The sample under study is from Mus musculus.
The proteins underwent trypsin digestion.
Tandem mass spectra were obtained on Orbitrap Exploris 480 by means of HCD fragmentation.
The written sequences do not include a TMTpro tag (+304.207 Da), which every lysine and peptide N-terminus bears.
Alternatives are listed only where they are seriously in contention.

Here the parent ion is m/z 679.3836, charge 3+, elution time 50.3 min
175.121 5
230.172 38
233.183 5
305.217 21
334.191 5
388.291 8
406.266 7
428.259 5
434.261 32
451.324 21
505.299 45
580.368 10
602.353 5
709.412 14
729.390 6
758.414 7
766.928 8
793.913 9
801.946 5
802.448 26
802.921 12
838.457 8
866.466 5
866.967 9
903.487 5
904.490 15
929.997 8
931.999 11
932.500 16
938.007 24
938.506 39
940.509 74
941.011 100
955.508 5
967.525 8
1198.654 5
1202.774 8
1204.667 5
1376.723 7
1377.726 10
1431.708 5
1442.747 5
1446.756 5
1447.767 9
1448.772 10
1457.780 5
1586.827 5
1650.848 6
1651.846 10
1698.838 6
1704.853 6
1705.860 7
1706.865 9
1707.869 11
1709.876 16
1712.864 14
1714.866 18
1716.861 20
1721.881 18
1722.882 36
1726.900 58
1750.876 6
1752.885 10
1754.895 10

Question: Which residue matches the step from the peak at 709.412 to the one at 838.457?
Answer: The gap amounts to 129.045; the matching residue is glutamate (E) at residue mass 129.043.

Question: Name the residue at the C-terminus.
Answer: Residue: lysine (K).

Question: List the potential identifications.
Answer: EAPPRELTEEEK
Reliability: 0.99

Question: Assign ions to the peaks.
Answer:
305.217  intact tag
406.266  a(1)
428.259  b(5)++
434.261  b(1)
451.324  y(1)
505.299  b(2)
580.368  y(2)
602.353  b(3)
709.412  y(3)
801.946  y(11)++
838.457  y(4)
967.525  b(6)-NH3

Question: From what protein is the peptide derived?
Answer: Cytoplasmic dynein 1 intermediate chain 1 (Dync1i1, O88485), residues 193 to 204.